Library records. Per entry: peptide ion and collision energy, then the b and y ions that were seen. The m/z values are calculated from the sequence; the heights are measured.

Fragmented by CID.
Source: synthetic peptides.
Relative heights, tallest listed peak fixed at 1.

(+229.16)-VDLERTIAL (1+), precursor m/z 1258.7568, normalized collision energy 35
1127.662 / 0.30 = b8, 1056.625 / 0.07 = b7, 943.541 / 0.04 = b6, 930.525 / 0.08 = y8, 842.493 / 0.12 = b5, 815.499 / 1.00 = y7, 702.414 / 0.10 = y6, 686.392 / 0.09 = b4, 573.372 / 0.19 = y5, 557.350 / 0.05 = b3
444.266 / 0.08 = b2

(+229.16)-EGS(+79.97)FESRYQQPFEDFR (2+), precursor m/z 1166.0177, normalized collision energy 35
1972.823 / 0.04 = y15, 1915.801 / 0.01 = y14, 1894.821 / 0.11 = b13, 1748.803 / 0.08 = y13, 1601.734 / 0.02 = y12, 1521.657 / 0.16 = b10, 1472.692 / 0.22 = y11, 1393.599 / 0.05 = b9, 1385.660 / 0.03 = y10, 1265.540 / 0.07 = b8
1229.559 / 0.12 = y9, 1102.477 / 1.00 = b7, 1078.962 / 0.11 = b15^2, 1066.495 / 0.17 = y8, 1005.428 / 0.08 = b14^2, 986.915 / 0.08 = y15^2, 958.404 / 0.03 = y14^2, 947.914 / 0.14 = b13^2, 946.376 / 0.04 = b6, 938.437 / 0.84 = y7
883.393 / 0.04 = b12^2, 874.905 / 0.05 = y13^2, 859.344 / 0.06 = b5, 810.378 / 0.29 = y6, 801.371 / 0.03 = y12^2, 761.332 / 0.18 = b10^2, 713.325 / 0.02 = y5, 693.333 / 0.03 = y10^2, 633.274 / 0.02 = b8^2, 533.751 / 0.08 = y8^2
437.214 / 0.07 = y3, 416.234 / 0.02 = b2, 359.213 / 0.06 = b1

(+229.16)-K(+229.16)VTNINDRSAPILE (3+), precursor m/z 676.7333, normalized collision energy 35
1441.765 / 0.01 = y13, 1342.696 / 0.02 = y12, 1243.741 / 0.03 = b7, 1241.648 / 0.02 = y11, 1128.714 / 0.01 = b6, 1127.605 / 0.01 = y10, 1014.521 / 0.04 = y9, 941.070 / 0.28 = b13^2, 901.587 / 0.03 = b4, 900.479 / 0.04 = y8
884.528 / 1.00 = b12^2, 827.986 / 0.18 = b11^2, 787.544 / 0.02 = b3, 785.452 / 0.14 = y7, 779.459 / 0.25 = b10^2, 743.941 / 0.05 = b9^2, 700.425 / 0.05 = b8^2, 686.497 / 0.01 = b2, 629.350 / 0.02 = y6, 622.374 / 0.31 = b7^2
587.428 / 0.04 = b1, 564.861 / 0.03 = b6^2, 542.318 / 0.02 = y5, 507.764 / 0.05 = y9^2, 471.281 / 0.04 = y4, 451.297 / 0.11 = b4^2, 394.276 / 0.04 = b3^2, 343.752 / 0.04 = b2^2, 294.218 / 0.03 = b1^2, 261.145 / 0.08 = y2

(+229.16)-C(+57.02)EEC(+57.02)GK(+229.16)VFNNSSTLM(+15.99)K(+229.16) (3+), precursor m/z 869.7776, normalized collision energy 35
1043.011 / 0.01 = b14^2, 986.469 / 0.01 = b13^2, 935.945 / 0.01 = b12^2, 892.429 / 0.01 = b11^2, 848.913 / 1.00 = b10^2, 824.475 / 0.01 = y5, 791.892 / 0.02 = b9^2, 734.870 / 0.01 = b8^2, 661.336 / 0.02 = b7^2, 611.802 / 0.02 = b6^2

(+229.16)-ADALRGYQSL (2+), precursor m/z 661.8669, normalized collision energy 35
1104.600 / 0.04 = b8, 1022.527 / 0.23 = y9, 976.541 / 0.05 = b7, 907.500 / 1.00 = y8, 836.462 / 0.09 = y7, 813.478 / 0.02 = b6, 756.457 / 0.06 = b5, 723.378 / 0.06 = y6, 600.355 / 0.22 = b4, 596.320 / 0.38 = b9^2
567.277 / 0.06 = y5, 552.804 / 0.38 = b8^2, 511.767 / 0.02 = y9^2, 510.256 / 0.02 = y4, 488.774 / 0.11 = b7^2, 487.271 / 0.16 = b3, 454.253 / 0.01 = y8^2, 416.234 / 0.74 = b2, 407.243 / 0.04 = b6^2, 378.732 / 0.12 = b5^2
347.193 / 0.01 = y3, 301.207 / 0.12 = b1, 219.134 / 0.02 = y2

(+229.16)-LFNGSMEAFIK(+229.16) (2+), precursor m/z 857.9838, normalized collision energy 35
1372.713 / 0.50 = y10, 1339.692 / 0.55 = b10, 1226.608 / 0.66 = b9, 1225.645 / 0.38 = y9, 1111.602 / 0.37 = y8, 1079.539 / 0.44 = b8, 1054.580 / 0.17 = y7, 1008.502 / 0.58 = b7, 967.548 / 0.24 = y6, 879.460 / 0.16 = b6
836.508 / 0.35 = y5, 748.419 / 0.37 = b5, 707.465 / 0.63 = y4, 686.860 / 0.02 = y10^2, 661.387 / 0.16 = b4, 636.428 / 0.41 = y3, 613.326 / 0.14 = y9^2, 604.366 / 0.31 = b3, 556.305 / 0.01 = y8^2, 527.794 / 0.02 = y7^2
490.323 / 0.32 = b2, 489.360 / 0.37 = y2, 376.276 / 1.00 = y1, 343.254 / 0.30 = b1

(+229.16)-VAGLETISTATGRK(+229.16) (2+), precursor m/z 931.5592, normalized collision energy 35
1533.880 / 0.86 = y13, 1486.843 / 0.28 = b13, 1462.843 / 0.46 = y12, 1405.821 / 0.14 = y11, 1330.742 / 0.04 = b12, 1292.737 / 0.55 = y10, 1273.720 / 0.14 = b11, 1172.672 / 0.09 = b10, 1163.695 / 1.00 = y9, 1101.635 / 0.08 = b9
1062.647 / 0.41 = y8, 1000.588 / 0.23 = b8, 949.563 / 0.76 = y7, 913.556 / 0.94 = b7, 862.531 / 0.27 = y6, 800.472 / 0.59 = b6, 767.444 / 0.36 = y13^2, 761.483 / 0.25 = y5, 743.925 / 0.40 = b13^2, 731.925 / 0.10 = y12^2
703.414 / 0.04 = y11^2, 699.424 / 0.87 = b5, 690.446 / 0.18 = y4, 646.872 / 0.05 = y10^2, 589.398 / 0.14 = y3, 582.351 / 0.15 = y9^2, 570.381 / 0.53 = b4, 532.377 / 0.04 = y2, 531.827 / 0.03 = y8^2, 475.285 / 0.03 = y7^2
457.297 / 0.46 = b3, 400.276 / 0.37 = b2, 376.276 / 0.42 = y1, 329.239 / 0.39 = b1

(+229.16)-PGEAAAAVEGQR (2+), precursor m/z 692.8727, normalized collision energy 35
1210.627 / 0.29 = b11, 1082.568 / 0.12 = b10, 1058.522 / 0.17 = y11, 1025.547 / 1.00 = b9, 1001.501 / 0.11 = y10, 896.504 / 0.64 = b8, 872.458 / 0.83 = y9, 801.421 / 0.39 = y8, 797.435 / 0.78 = b7, 730.384 / 0.26 = y7
726.398 / 0.44 = b6, 659.347 / 0.22 = y6, 655.361 / 0.40 = b5, 588.310 / 0.10 = y5, 584.324 / 0.34 = b4, 513.287 / 0.69 = b3, 501.254 / 0.01 = y10^2, 489.242 / 0.10 = y4, 436.733 / 0.04 = y9^2, 384.244 / 0.10 = b2
360.199 / 0.66 = y3, 327.223 / 0.02 = b1, 303.178 / 0.02 = y2

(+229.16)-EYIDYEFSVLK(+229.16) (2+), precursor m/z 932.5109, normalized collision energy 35
1505.809 / 0.22 = y10, 1488.746 / 0.17 = b10, 1375.662 / 0.11 = b9, 1342.746 / 0.15 = y9, 1276.594 / 0.09 = b8, 1229.661 / 0.34 = y8, 1189.562 / 0.13 = b7, 1114.635 / 0.78 = y7, 1042.493 / 0.28 = b6, 951.571 / 0.14 = y6
913.450 / 0.15 = b5, 822.529 / 0.35 = y5, 750.387 / 1.00 = b4, 675.460 / 0.19 = y4, 635.360 / 0.20 = b3, 588.428 / 0.09 = y3, 522.276 / 0.22 = b2, 489.360 / 0.27 = y2, 376.276 / 0.22 = y1, 359.213 / 0.17 = b1

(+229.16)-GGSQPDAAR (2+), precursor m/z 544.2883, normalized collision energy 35
913.458 / 0.17 = b8, 842.421 / 0.12 = b7, 801.385 / 0.03 = y8, 771.383 / 1.00 = b6, 744.363 / 0.03 = y7, 657.331 / 0.02 = y6, 559.304 / 0.32 = b4, 529.273 / 0.15 = y5, 432.220 / 0.04 = y4, 431.245 / 0.07 = b3
372.685 / 0.01 = y7^2, 344.213 / 0.03 = b2, 317.193 / 0.76 = y3, 287.192 / 0.02 = b1, 246.156 / 0.01 = y2, 175.119 / 0.15 = y1

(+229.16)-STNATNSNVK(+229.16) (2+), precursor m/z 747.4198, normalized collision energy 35
1177.637 / 0.29 = y9, 1118.564 / 0.33 = b9, 1076.590 / 0.17 = y8, 1019.496 / 0.33 = b8, 962.547 / 0.25 = y7, 905.453 / 0.29 = b7, 891.510 / 0.46 = y6, 818.421 / 0.21 = b6, 790.462 / 0.46 = y5, 704.378 / 0.21 = b5
676.419 / 0.42 = y4, 603.330 / 0.42 = b4, 589.387 / 0.29 = y3, 532.293 / 0.42 = b3, 475.344 / 0.38 = y2, 418.250 / 0.12 = b2, 395.735 / 0.08 = y5^2, 376.276 / 1.00 = y1, 317.202 / 0.12 = b1